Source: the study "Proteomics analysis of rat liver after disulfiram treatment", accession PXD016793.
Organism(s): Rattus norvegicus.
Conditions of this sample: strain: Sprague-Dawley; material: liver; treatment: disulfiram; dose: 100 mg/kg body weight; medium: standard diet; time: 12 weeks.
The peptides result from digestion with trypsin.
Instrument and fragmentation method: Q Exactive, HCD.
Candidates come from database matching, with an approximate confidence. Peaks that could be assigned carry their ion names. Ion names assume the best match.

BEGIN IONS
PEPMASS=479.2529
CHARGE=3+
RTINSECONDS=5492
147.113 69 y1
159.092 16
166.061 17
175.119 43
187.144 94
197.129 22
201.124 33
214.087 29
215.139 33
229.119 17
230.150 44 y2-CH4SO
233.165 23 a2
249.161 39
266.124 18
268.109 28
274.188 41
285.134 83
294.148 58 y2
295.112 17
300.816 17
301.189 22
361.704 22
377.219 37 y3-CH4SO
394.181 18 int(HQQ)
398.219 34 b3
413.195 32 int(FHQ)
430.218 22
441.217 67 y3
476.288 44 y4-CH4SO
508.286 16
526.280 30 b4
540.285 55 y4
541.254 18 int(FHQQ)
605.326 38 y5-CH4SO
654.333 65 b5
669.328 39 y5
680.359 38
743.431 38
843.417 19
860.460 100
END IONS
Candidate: IFHQQLEVFM[Oxidation]K [99%]
Modifications: oxidation on M10 | Calculated mass: 1434.7330 Da | Intensity explained: 45% | Bond coverage: 8 of 10 | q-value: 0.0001 | Observed mass: 1434.737 Da